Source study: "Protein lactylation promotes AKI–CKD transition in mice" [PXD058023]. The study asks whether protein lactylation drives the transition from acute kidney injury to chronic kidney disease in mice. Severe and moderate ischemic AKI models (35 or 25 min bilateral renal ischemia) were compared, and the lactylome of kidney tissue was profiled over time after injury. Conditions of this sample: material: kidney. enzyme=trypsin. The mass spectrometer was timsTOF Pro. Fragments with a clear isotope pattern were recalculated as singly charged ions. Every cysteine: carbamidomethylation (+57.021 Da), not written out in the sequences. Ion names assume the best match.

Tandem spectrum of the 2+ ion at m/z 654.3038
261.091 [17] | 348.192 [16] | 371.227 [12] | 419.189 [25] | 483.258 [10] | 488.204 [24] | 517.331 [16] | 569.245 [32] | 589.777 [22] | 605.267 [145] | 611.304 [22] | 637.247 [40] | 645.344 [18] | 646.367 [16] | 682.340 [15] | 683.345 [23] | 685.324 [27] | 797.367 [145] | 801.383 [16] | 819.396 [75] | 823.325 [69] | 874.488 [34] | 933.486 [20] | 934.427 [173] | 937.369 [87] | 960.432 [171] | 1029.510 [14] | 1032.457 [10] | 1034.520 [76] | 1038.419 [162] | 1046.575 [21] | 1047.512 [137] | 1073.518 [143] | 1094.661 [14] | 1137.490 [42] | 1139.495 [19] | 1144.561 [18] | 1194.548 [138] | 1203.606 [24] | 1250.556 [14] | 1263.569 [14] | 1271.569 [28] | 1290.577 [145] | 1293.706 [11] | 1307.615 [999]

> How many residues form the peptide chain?
9 residues.

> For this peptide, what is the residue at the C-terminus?
R = arginine.

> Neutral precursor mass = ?
With 1.00728 as the proton mass, (m/z − 1.00728) × 2 = 1306.593 Da.

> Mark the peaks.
{"261.091": "b2", "419.189": "y3", "589.777": "y8++", "605.267": "y4", "685.324": "b5-H2O", "801.383": "y5-H2O", "819.396": "y5", "934.427": "y6", "1029.510": "y7-H2O", "1047.512": "y7"}

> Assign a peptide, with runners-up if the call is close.
EMIDK[+86.0368]WEDR
Assignment confidence: very likely, 90%